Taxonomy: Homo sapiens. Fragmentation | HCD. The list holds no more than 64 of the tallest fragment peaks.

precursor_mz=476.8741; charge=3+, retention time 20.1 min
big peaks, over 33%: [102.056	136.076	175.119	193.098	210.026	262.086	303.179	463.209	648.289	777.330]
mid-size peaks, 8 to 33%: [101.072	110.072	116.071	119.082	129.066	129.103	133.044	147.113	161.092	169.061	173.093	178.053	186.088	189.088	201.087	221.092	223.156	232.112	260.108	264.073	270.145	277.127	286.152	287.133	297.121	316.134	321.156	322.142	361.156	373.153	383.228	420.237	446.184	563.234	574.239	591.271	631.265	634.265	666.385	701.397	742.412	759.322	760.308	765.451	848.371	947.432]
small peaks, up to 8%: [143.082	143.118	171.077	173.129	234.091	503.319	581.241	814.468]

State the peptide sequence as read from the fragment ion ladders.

Precursor m/z = 476.8741, charge = 3+, neutral mass = 1427.600 Da.

y ladder from the C-terminus, baseline water + proton = 19.018:
y1 175.119: +156.101 = R
y2 303.179: +128.060 = Q
y3 463.209: +160.030 = C(+57.02)
y4 591.271: +128.062 = Q
y5 648.289: +57.018 = G
y6 777.330: +129.041 = E
y7 848.371: +71.041 = A
y8 947.432: +99.061 = V
How far from the last y ion to MH+? 481.18 = unidentified residues

Beginning at a proton (1.007), read the b ions from the N-terminus:
b2 221.092: +220.085 = a gap (could be G + Y, in either order)
b3 322.142: +101.050 = T
b5 581.241: +259.099 = a gap (could be C(+57.02) + V, or M + Q, in either order)

Across the two ladders, b 322.142 to the complement of y 947.432: 160.04 = C(+57.02)

Putting the steps together: [220.085]TC[Carbamidomethyl]VAEGQC[Carbamidomethyl]QR. This is not a full sequence.

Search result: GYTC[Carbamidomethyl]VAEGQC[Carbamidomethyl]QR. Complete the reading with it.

GY weighs 220.085, for the gap of 220.085.
The whole peptide comes to 1427.592 Da, against 1427.600 measured.

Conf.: very high, 99%
Interpreted peaks:
- 193.098: a2
- 463.209: y3
- 648.289: y5
- 136.076: imm(Y)
- 102.056: imm(E)
- 777.330: y6
- 175.119: y1
- 262.086: internal TC[Carbamidomethyl]
- 303.179: y2
- 848.371: y7
- 591.271: y4
- 221.092: b2
- 232.112: y3++
- 201.087: internal AE
- 631.265: y5-NH3
- 186.088: internal GQ
- 361.156: internal TC[Carbamidomethyl]V
- 173.093: internal AE-CO
- 133.044: imm(C(cam))
- 563.234: b5-H2O
- 286.152: y2-NH3
- 759.322: y6-H2O
- 634.265: b6-H2O
- 316.134: y5-NH3++
- 446.184: y3-NH3
- 101.072: imm(Q)
- 260.108: internal C[Carbamidomethyl]V
- 947.432: y8
- 322.142: b3
- 760.308: y6-NH3
- 574.239: y4-NH3
- 581.241: b5
- 234.091: internal TC[Carbamidomethyl]-CO